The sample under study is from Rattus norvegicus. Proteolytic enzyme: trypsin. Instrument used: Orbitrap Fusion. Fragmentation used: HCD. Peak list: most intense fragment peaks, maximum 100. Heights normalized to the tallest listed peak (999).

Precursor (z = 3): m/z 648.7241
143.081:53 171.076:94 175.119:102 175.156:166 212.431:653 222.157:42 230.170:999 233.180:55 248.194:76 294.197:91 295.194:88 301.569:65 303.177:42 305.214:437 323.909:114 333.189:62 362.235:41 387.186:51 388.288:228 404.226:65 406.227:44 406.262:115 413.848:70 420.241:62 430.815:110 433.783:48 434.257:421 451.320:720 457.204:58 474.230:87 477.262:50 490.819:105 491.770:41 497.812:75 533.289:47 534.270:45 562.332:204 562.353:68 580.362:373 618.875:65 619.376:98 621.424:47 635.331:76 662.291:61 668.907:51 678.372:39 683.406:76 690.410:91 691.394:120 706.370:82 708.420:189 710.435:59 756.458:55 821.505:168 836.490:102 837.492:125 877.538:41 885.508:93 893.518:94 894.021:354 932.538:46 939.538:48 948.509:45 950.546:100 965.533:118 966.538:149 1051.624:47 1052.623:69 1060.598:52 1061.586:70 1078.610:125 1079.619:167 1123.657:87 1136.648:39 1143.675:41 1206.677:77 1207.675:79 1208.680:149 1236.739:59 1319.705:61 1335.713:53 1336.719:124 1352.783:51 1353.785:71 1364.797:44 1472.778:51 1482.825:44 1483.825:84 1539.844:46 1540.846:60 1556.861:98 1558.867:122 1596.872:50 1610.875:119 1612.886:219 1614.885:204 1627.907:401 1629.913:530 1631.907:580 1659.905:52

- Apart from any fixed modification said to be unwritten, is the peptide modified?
  The answer is yes: a TMTpro tag on the N-terminus, a TMTpro tag on K2 and a TMTpro tag on K8.

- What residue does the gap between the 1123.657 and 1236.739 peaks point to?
  Difference 113.082, in line with leucine or isoleucine (L/I) (residue mass 113.084).

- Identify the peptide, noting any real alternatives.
  (tmtpro)-EK(tmtpro)QELQEK(tmtpro), 99%

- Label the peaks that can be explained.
  m/z 305.214: cleaved tag
m/z 406.262: a1
m/z 433.783: b2++
m/z 434.257: b1
m/z 451.320: y1
m/z 497.812: b3++
m/z 562.332: b4++
m/z 562.353: y2-H2O
m/z 580.362: y2
m/z 618.875: b5++
m/z 619.376: b5++ iso1
m/z 690.410: y3-H2O
m/z 691.394: y3-NH3
m/z 708.420: y3
m/z 821.505: y4
m/z 932.538: y5-H2O
m/z 950.546: y5
m/z 1060.598: y6-H2O
m/z 1061.586: y6-NH3
m/z 1078.610: y6
m/z 1079.619: y6 iso1
m/z 1123.657: b4
m/z 1236.739: b5
m/z 1364.797: b6

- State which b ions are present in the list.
  b1, b2, b3, b4, b5 and b6.

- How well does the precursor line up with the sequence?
  Compared with the calculated m/z (648.7243), the error amounts to -0.2 ppm.

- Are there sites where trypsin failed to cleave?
  1 (after K2).

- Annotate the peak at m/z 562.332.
  The signal at m/z 562.332 is annotated b4++: the first 4 residues (EKQE), charge 2+.